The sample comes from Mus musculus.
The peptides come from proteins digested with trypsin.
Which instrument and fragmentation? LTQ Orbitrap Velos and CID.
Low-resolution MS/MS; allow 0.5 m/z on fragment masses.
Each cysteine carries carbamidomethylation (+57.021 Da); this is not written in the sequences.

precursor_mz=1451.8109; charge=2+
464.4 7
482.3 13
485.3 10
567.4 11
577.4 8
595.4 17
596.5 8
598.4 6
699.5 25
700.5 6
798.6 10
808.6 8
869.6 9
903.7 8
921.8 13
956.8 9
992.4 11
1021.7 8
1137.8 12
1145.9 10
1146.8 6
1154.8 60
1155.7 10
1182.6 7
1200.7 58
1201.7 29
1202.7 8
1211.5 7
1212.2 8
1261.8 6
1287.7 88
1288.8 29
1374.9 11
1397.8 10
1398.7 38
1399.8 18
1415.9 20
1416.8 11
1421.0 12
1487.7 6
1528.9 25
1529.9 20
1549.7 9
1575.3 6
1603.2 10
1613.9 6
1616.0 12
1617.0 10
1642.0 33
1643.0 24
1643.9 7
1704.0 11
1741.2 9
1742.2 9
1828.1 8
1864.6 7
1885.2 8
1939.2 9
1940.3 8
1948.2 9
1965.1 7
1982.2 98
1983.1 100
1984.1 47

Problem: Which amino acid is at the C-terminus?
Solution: It is lysine (K).

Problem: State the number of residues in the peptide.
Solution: Residue count: 28.

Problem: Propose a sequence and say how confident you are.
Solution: LPSALLPQTPGSVLLQSPFSAVTLDQSK[+8.0142], 0.98

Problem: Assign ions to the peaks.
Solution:
485.3  y4
598.4  y5
699.5  y6
798.6  y7
869.6  y8
956.8  y9
1200.7  y11
1287.7  y12
1415.9  y13
1528.9  y14
1642.0  y15
1741.2  y16
1828.1  y17
1885.2  y18
1982.2  y19
1154.8  y22(2+)
1211.5  y23(2+)
482.3  b5
595.4  b6
921.8  b9
1261.8  b13
1374.9  b14
1487.7  b15
1616.0  b16
1182.6  y11-H2O
1397.8  y13-H2O
1398.7  y13-NH3
1965.1  y19-NH3
464.4  b5-H2O
577.4  b6-H2O
903.7  b9-H2O
567.4  a6
1145.9  y22-H2O(2+) or b12-NH3
596.5  b6 iso1
700.5  y6 iso1
1201.7  y11 iso1
1288.8  y12 iso1
1399.8  y13-NH3 iso1
1416.8  y13 iso1
1529.9  y14 iso1
1617.0  b16 iso1
1643.0  y15 iso1
1742.2  y16 iso1
1983.1  y19 iso1

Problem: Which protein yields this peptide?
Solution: Sal-like protein 4 (Sall4, Q8BX22), residues 331 to 358.